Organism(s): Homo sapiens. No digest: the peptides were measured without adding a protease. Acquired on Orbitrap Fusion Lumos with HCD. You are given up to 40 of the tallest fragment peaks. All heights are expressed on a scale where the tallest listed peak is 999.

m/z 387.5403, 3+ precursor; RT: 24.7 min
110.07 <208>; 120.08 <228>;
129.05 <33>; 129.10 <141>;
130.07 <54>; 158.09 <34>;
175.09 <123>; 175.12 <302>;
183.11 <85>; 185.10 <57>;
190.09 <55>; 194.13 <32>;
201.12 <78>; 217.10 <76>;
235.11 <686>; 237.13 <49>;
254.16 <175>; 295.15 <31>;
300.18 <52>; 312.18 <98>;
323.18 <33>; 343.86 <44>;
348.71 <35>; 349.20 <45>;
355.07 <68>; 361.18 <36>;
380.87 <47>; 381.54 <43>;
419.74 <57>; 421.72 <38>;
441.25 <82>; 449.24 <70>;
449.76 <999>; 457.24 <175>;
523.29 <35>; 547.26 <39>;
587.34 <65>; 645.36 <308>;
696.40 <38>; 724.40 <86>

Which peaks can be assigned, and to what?
H immonium 110.07, F immonium 120.08, y1-17 158.09, y1 175.12, a2 235.11, internal-VH 237.13, internal-PR 254.16, y2-17 295.15, y7^3 300.18, y2 312.18, y5^2 323.18, precursor-18^3 381.54, y7-17^2 441.25, y3 449.24, y7^2 449.76, y8^2 523.29, internal-PRPVH 587.34, y5 645.36, internal-PRPVHH 724.40

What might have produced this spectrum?
DFPRPVHHR [99%]